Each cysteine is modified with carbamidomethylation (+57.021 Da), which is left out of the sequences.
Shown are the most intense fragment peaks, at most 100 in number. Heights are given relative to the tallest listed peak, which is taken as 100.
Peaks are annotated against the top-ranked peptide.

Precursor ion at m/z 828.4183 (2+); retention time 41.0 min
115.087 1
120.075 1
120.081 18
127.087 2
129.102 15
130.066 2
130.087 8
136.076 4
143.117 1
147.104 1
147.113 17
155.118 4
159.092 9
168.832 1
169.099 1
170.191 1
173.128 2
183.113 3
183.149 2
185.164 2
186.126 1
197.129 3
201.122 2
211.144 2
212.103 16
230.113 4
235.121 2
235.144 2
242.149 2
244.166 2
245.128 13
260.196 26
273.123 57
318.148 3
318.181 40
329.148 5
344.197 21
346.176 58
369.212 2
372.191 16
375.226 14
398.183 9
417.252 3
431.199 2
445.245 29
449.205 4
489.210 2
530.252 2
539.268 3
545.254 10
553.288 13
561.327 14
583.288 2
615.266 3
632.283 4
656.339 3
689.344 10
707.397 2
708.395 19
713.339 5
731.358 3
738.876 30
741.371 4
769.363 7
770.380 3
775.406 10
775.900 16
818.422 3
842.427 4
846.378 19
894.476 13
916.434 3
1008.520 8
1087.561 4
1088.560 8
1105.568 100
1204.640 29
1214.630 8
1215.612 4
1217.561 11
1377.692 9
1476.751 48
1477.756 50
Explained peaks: 120.081 [imm. F] | 129.102 [y1-H2O+] | 130.087 [y1-NH3+] | 136.076 [imm. Y] | 147.113 [y1+] | 159.092 [imm. W] | 260.196 [y2+] | 375.226 [y3+] | 398.183 [int. PNW] | 449.205 [int. FSVD] | 545.254 [int. PNWF] | 553.288 [y9++] | 561.327 [y5+] | 632.283 [int. PNWFS] | 708.395 [y6+] | 731.358 [int. PNWFSV] | 894.476 [y7+] | 1008.520 [y8+] | 1087.561 [y9-H2O+] | 1105.568 [y9+] | 1204.640 [y10+]
Likeliest peptide: [Acetyl]-M[Oxidation]VYVPNWFSVDLK (prob. 0.90)
Molecular formula: C79H114N16O21S
Calculated monoisotopic mass: 1654.8065 Da
Intensity explained: 37%
Organism: Homo sapiens
Order taken from the database: M1-Y3, S9-V10

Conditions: In terms of species, the sample is from Homo sapiens. The sample: run type: fraction series; strain: MHCC97H; material: cells; health: hepatocellular carcinoma; method: Q Exactive, data-dependent LC-MS/MS; fraction: fraction 18. Fragmented by HCD.